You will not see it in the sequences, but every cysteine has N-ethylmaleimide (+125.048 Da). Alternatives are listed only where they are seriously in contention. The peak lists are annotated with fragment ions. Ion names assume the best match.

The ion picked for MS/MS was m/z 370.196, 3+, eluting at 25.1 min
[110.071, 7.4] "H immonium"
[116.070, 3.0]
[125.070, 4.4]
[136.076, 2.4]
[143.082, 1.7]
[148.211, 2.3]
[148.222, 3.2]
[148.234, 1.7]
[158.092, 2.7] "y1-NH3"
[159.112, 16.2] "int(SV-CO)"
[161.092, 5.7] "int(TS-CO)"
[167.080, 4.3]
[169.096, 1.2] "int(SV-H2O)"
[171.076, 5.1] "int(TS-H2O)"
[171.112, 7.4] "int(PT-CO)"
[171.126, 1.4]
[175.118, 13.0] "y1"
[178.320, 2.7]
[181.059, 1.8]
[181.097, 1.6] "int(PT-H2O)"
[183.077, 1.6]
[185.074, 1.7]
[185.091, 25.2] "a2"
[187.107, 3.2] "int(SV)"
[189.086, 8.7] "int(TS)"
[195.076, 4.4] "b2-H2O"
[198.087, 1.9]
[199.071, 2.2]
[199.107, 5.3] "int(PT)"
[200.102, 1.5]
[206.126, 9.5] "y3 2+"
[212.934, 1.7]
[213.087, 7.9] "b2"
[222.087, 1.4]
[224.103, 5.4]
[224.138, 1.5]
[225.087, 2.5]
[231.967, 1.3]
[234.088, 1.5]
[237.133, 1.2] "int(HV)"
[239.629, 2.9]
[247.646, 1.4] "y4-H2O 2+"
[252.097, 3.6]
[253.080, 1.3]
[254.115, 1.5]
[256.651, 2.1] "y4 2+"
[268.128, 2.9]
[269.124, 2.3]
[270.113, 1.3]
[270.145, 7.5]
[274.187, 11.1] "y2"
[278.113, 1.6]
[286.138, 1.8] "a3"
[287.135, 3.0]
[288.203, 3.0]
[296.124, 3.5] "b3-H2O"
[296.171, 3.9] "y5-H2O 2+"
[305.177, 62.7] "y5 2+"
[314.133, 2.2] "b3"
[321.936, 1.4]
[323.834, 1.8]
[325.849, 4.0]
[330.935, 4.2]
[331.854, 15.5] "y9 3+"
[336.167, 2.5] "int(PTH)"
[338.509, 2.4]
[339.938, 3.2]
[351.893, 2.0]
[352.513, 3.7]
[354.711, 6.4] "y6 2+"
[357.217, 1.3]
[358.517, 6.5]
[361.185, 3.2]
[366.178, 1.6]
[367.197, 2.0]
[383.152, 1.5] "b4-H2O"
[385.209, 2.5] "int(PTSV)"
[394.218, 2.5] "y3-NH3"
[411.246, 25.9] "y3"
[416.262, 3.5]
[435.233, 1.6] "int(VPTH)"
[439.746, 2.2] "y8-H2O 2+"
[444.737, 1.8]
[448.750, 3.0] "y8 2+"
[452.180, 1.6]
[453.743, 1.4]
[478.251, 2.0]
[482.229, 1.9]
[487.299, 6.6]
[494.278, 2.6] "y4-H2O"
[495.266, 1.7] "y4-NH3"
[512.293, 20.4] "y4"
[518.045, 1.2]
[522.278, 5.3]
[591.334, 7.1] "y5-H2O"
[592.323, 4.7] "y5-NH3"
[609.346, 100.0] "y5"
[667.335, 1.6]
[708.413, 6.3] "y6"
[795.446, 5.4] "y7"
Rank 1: DPTSVPTHVR (prob. 0.99)
PTMs: none; Theoretical neutral mass: 1107.5673 Da; Explained intensity: 74%; Backbone bonds with an ion: 9 of 9; Stretches of unproven order: none

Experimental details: Species listed for the study: Yarrowia lipolytica and Rhodotorula toruloides. Experimental condition: strain: IFO0880; material: cells; method: label-free data-dependent acquisition, Orbitrap Fusion Lumos. The protease here was trypsin. Fragmentation: HCD.